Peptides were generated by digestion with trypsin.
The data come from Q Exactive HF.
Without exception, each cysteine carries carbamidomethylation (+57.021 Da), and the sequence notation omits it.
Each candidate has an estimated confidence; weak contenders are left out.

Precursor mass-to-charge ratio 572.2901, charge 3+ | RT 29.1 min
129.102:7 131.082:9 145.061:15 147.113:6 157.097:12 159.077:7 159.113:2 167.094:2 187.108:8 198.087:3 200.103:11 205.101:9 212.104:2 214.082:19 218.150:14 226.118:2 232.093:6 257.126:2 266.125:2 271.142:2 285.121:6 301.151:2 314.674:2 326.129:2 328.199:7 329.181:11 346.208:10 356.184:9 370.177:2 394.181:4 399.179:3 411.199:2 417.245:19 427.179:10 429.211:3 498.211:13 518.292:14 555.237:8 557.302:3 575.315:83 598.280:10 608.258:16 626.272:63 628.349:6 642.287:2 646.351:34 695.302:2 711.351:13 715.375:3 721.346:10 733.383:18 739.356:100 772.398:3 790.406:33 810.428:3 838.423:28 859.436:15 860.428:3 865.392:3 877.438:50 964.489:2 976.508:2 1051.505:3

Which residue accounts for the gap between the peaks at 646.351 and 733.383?
The observed gap, 87.032, agrees with the residue mass of serine (S), 87.032.

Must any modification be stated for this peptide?
Nope.

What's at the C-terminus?
Lysine [K].

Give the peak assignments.
147.113 y1; 218.150 y2; 346.208 y3; 417.245 y4; 518.292 y5; 575.315 y6; 646.351 y7; 733.383 y8; 790.406 y9; 877.438 y10; 976.508 y11; 427.179 b4; 498.211 b5; 555.237 b6; 626.272 b7; 739.356 b8; 370.177 b8^2; 838.423 b9; 129.102 y1-18; 328.199 y3-18; 329.181 y3-17; 557.302 y6-18; 314.674 y7-18^2; 715.375 y8-18; 772.398 y9-18; 608.258 b7-18; 721.346 b8-18; 1051.505 b12-18; 205.101 a2; 399.179 a4; 598.280 a7; 810.428 a9; 131.082 internal-SA-28; 145.061 internal-SG; 159.077 internal-SA; 159.113 internal-VS-28; 187.108 internal-VS; 200.103 internal-AQ; 214.082 internal-SGS-18; 232.093 internal-SGS; 266.125 internal-GHA; 271.142 internal-AQA; 301.151 internal-TAQ; 326.129 internal-MGH

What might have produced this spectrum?
TMGHAGAIVSGSAGTAQAK
Reliability: high
Competing matches: none close